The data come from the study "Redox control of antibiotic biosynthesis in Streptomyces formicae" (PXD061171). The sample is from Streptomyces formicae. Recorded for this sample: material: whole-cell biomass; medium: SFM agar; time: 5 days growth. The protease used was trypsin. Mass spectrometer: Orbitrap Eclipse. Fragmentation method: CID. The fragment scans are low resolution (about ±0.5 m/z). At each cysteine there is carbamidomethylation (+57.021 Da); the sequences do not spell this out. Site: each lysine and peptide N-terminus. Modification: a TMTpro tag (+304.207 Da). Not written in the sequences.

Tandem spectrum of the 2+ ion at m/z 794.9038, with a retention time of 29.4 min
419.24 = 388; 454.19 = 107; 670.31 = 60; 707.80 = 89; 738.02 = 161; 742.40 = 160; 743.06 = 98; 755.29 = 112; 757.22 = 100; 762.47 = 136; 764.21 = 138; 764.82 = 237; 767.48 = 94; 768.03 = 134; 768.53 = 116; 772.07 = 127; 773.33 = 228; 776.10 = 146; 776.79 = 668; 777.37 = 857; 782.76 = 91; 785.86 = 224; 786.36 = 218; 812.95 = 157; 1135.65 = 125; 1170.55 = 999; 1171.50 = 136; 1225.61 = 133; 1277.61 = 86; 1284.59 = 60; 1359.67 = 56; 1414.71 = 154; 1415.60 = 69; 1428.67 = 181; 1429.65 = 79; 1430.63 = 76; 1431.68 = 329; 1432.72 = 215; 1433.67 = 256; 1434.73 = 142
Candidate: NPSSAASSEAAHR
Certainty: 99%
Modified residues: only the fixed ones
Elemental formula: C58[13C]7H106N20[15N]2O24
Error: +0.3 ppm
Bonds covered: 6 of 12
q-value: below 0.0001
Neutral mass: 1587.793 Da
Explained peaks:
419.24,b1
454.19,y4
670.31,y6
757.22,y7
785.86,prec-H2O++
1135.65,b9
1170.55,y12
1171.50,y12 13C
1277.61,b11
1414.71,b12
1415.60,b12 13C